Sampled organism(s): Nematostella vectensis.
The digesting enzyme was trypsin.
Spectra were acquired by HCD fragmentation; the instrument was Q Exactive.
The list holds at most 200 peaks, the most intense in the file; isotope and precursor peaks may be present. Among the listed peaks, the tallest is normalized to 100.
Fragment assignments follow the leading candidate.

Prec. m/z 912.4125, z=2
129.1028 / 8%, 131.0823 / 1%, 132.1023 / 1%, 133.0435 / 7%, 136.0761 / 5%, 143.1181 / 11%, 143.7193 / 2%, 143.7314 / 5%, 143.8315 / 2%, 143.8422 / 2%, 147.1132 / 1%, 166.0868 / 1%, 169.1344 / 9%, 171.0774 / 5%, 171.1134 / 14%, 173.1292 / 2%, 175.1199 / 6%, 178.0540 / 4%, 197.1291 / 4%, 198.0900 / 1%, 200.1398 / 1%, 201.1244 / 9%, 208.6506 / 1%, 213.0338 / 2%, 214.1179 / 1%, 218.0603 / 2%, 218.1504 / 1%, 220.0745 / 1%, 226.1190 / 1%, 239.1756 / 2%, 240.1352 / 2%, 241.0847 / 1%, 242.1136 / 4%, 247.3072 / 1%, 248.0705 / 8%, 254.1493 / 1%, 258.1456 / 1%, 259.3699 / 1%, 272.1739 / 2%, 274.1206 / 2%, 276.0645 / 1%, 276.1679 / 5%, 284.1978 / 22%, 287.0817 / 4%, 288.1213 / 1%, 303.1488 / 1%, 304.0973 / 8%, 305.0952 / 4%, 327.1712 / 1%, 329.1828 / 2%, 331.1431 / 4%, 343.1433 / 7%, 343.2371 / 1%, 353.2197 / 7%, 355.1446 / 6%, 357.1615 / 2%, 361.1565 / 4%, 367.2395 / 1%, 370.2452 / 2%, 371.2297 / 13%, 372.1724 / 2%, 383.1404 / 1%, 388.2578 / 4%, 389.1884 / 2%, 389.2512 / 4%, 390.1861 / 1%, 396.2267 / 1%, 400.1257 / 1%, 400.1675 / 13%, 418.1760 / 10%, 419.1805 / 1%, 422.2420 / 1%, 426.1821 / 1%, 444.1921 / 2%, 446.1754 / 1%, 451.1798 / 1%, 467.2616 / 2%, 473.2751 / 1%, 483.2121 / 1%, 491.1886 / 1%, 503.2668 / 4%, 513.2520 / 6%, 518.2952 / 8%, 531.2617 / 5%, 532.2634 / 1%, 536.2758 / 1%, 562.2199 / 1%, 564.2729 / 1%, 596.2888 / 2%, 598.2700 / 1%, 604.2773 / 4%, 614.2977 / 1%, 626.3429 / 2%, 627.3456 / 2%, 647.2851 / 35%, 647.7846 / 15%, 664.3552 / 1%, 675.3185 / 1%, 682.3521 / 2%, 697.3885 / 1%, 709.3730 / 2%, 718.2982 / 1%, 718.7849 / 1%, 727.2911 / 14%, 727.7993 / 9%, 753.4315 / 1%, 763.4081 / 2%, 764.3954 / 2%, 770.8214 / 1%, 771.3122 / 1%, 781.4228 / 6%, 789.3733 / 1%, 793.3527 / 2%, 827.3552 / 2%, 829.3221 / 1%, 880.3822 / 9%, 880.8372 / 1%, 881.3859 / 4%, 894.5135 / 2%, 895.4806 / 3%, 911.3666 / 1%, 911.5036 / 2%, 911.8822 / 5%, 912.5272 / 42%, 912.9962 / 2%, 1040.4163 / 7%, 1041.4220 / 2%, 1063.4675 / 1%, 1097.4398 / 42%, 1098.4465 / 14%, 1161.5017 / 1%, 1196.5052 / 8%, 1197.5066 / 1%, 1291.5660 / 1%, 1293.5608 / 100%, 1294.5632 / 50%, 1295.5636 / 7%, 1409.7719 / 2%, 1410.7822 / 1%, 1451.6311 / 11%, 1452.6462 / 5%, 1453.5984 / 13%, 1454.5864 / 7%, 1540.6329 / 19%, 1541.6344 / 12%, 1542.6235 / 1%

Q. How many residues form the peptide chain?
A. Residues: 16.

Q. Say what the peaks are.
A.
133.0435 immonium C(cam)
143.1181 a2
169.1344 int. PV-CO
171.1134 b2
173.1292 int. IS-CO
175.1199 y1
197.1291 int. PV
201.1244 int. IS
218.0603 int. GC(cam)
220.0745 int. SC(cam)-CO
248.0705 int. SC(cam)
254.1493 int. PVG
276.0645 int. C(cam)D
276.1679 y2
284.1978 b3
287.0817 int. GC(cam)S-H2O
305.0952 int. GC(cam)S
343.1433 int. ISC(cam)-H2O
343.2371 a4
353.2197 b4-H2O
357.1615 int. C(cam)PV
361.1565 int. ISC(cam)
371.2297 b4
389.2512 y3
444.1921 int. SC(cam)PV
503.2668 a5
513.2520 b5-H2O
518.2952 y4
531.2617 b5
532.2634 b5 isotope
647.2851 y11++
647.7846 y11++ isotope
709.3730 b7-H2O
718.2982 y12-H2O++
718.7849 y12-NH3++
770.8214 y13++
793.3527 y6
827.3552 y14++
880.3822 y7
881.3859 y7 isotope
1040.4163 y8
1041.4220 y8 isotope
1097.4398 y9
1098.4465 y9 isotope
1196.5052 y10
1197.5066 y10 isotope
1293.5608 y11
1294.5632 y11 isotope
1295.5636 y11 2nd isotope
1453.5984 y12
1540.6329 y13
1541.6344 y13 isotope

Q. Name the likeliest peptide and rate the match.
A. GIISC(cam)PVGC(cam)SC(cam)DELTR
Probability: 99%

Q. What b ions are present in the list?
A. b2, b3, b4 and b5.

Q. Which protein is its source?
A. Beta-hexosaminidase (NEMVEDRAFT_v1g248668, A7T3N0), residues 503 to 518.